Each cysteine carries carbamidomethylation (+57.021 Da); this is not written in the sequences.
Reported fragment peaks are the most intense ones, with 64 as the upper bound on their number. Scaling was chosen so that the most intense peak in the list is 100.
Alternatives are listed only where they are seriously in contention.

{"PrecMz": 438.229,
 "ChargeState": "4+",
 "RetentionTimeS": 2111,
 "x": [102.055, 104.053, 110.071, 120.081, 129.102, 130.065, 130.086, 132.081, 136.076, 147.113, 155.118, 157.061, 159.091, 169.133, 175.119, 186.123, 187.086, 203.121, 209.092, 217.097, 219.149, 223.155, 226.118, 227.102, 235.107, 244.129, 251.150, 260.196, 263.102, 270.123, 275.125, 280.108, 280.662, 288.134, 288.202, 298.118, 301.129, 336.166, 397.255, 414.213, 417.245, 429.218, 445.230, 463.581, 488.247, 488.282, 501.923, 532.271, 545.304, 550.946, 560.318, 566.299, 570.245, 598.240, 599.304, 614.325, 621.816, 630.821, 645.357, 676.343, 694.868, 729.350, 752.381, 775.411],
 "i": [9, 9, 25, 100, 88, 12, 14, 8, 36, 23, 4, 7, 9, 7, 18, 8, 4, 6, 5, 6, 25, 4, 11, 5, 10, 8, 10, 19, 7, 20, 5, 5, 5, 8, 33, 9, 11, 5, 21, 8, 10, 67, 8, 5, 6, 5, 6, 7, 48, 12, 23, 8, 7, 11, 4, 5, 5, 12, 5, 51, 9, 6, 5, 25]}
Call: VFDKEGNGKVMGAELR (confidence 99%)
Matched intensity: 39%; Backbone bonds with an ion: 11 of 15; Species: Homo sapiens; Observed mass: 1748.887 Da; Residues the ladder does not order: G6-K9, V10-M11
What each peak is:
immonium E	102.055
immonium M	104.053
immonium F	120.081
y1+	175.119
int. GK	186.123
a2+	219.149
int. FD-CO	235.107
int. DK	244.129
int. FD	263.102
y2+	288.202
y3+	417.245
y13+++	463.581
b9++	488.247
y4+	488.282
y14+++	501.923
y5+	545.304
y15+++	550.946
y11++	566.299
y12-H2O++	621.816
y12++	630.821
y13++	694.868
y14++	752.381
y7+	775.411

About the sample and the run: The biological material was derived from Homo sapiens. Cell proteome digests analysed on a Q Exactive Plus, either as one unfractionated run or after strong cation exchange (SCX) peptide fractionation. Recorded for this sample: method: strong cation exchange fractionation; extract: strong cation exchange peptide fraction; fraction: SCX fraction X. The peptides come from proteins digested with trypsin. Fragmentation was done with HCD.